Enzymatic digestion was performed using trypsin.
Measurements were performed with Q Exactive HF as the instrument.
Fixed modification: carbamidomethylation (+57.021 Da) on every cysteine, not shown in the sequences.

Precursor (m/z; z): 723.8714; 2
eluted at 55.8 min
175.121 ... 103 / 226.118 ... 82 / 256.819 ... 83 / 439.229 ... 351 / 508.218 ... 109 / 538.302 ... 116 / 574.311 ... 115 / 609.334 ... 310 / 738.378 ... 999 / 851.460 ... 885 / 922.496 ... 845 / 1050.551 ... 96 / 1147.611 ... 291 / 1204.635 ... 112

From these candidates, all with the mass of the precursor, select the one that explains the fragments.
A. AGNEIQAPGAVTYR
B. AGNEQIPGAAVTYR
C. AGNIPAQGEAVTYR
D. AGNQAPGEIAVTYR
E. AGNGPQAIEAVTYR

AGNGPQAIEAVTYR, choice E. Matching the b and y ions to the spectrum gives 5 for A, 5 for B, 6 for C, 6 for D and 11 for E.

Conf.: 99%
Labelled peaks:
| m/z | ion |
|---|---|
| 175.121 | y(1) |
| 439.229 | y(3) |
| 538.302 | y(4) |
| 609.334 | y(5) |
| 738.378 | y(6) |
| 851.460 | y(7) |
| 922.496 | y(8) |
| 1050.551 | y(9) |
| 1147.611 | y(10) |
| 574.311 | y(10)(2+) |
| 1204.635 | y(11) |
| 508.218 | b(6)-NH3 |
| 226.118 | int(PQ) |